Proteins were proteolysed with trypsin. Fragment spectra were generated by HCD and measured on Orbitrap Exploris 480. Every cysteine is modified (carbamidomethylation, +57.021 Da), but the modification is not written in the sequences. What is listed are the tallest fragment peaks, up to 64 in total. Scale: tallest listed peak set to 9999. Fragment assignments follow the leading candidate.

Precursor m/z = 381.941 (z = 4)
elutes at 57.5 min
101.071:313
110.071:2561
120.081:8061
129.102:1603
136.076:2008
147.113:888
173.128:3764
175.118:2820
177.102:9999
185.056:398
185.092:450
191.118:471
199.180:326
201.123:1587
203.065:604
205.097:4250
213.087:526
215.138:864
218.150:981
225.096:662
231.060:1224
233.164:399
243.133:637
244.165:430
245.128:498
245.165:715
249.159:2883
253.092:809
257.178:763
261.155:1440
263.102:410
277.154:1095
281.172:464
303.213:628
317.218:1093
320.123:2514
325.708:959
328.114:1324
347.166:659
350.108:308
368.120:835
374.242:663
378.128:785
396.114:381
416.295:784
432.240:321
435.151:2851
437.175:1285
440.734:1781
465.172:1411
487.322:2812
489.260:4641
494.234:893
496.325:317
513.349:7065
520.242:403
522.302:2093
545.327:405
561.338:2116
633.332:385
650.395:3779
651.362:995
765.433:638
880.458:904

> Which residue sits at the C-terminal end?
Arginine (R)

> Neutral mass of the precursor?
With 1.00728 as the proton mass, (m/z − 1.00728) × 4 = 1523.735 Da.

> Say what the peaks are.
y1+ +R (175.118) | y2+ +K (303.213) | y3+ +L (416.295) | y4+ +P (513.349) | y4++ (257.178) | y5++ +H (325.708) | y6+ +D (765.433) | y7+ +D (880.458) | y7++ (440.734) | y8++ +P (489.260) | b2+ +GF (205.097) | b3+ +D (320.123) | b4+ +D (435.151) | y4-NH3+ (496.325) | a2+ (177.102) | internal PD-CO (185.092) | internal DD-CO (203.065) | internal PD (213.087) | internal DH-CO (225.096) | internal DD (231.060) | internal DH (253.092) | internal FD (263.102) | internal PDD (328.114) | internal DDH (368.120) | internal FDD (378.128) | internal PDDH (465.172) | Imm-H (110.071) | Imm-F (120.081)

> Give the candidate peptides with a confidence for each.
1) GFDDLPDDHPLKR [0.99]

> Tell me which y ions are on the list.
y1, y2, y3, y4, y5, y6, y7 and y8.

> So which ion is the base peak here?
m/z 177.102 represents a2+, namely the first 2 residues (GF), charge 1+, minus CO.

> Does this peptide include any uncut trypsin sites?
Missed cleavage count: 1; located after K12.